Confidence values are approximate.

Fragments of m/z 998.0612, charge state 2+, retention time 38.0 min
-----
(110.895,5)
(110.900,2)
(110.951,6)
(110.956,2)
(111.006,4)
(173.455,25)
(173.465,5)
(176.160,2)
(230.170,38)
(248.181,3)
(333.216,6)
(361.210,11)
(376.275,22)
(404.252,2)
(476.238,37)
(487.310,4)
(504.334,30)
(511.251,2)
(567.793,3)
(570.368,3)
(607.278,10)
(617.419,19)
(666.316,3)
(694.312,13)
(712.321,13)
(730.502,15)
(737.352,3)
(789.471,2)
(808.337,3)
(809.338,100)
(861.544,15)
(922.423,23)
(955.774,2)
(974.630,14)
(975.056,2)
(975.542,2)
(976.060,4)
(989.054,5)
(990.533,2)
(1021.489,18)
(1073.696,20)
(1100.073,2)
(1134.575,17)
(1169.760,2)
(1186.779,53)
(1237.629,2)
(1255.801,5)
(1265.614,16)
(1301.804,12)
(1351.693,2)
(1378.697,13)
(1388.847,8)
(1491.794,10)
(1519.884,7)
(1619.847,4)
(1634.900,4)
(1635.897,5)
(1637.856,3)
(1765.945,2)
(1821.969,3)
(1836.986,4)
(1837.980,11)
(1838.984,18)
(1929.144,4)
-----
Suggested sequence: [+229.1629]-MDMSN[+0.9840]IVLMLIQK[+229.1629]
Confidence: high
Mods: a TMT 6/10/11-plex tag on the N-terminus, deamidation on N5 and a TMT 6/10/11-plex tag on K13
Elemental formula: C82[13C]8H157N17[15N]2O24S3
Matched intensity: 78%
Cleavages seen: 12 of 12
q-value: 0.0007
Order not shown by the fragments: none
Fragment assignments: 230.170 [tag ion] | 333.216 [a1] | 361.210 [b1] | 376.275 [y1] | 476.238 [b2] | 487.310 [y2-NH3] | 504.334 [y2] | 607.278 [b3] | 617.419 [y3] | 666.316 [a4] | 694.312 [b4] | 730.502 [y4] | 809.338 [b5] | 861.544 [y5] | 922.423 [b6] | 974.630 [y6] | 989.054 [precursor-H2O++] | 1021.489 [b7] | 1073.696 [y7] | 1134.575 [b8] | 1169.760 [y8-NH3] | 1186.779 [y8] | 1265.614 [b9] | 1301.804 [y9] | 1378.697 [b10] | 1388.847 [y10] | 1491.794 [b11] | 1519.884 [y11] | 1619.847 [b12] | 1634.900 [y12] | 1635.897 [y12 isotope]

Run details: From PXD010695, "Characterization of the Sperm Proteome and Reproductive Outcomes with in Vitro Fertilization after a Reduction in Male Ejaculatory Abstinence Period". Sample species: Homo sapiens. Experimental condition: material: sperm from semen; clinical group: normal. Enzyme: trypsin. MS instrument: Orbitrap Fusion | fragmentation: HCD.